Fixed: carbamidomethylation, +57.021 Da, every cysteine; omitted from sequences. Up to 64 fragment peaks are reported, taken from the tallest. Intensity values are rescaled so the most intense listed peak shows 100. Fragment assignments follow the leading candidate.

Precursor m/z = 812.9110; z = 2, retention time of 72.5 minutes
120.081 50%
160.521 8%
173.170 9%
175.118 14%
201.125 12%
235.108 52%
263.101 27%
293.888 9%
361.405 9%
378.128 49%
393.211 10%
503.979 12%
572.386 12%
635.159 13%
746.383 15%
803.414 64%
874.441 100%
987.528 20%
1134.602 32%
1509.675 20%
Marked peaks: [(874.441, "y9"), (803.414, "y8"), (235.108, "a2"), (120.081, "imm. F"), (378.128, "b3"), (1134.602, "y11"), (263.101, "b2"), (987.528, "y10"), (746.383, "y7"), (175.118, "y1")]
Top candidate: DFDIFIAGPAFQAGR
Confidence in the match: near certain, 99%
Not ruled out: none close
Precursor mass error: +1.8 ppm
Share of listed intensity explained: 79%
Bonds covered: 8 of 14
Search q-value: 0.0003
Measured neutral mass: 1623.807 Da
Order not fixed by the main ion series: D1-F2, P9-G14

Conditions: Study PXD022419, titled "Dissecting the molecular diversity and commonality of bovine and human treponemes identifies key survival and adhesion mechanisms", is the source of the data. Recorded for this sample: organism: Treponema pedis; material: cell pellet. Proteins were proteolysed with trypsin. Instrument of acquisition: Q Exactive.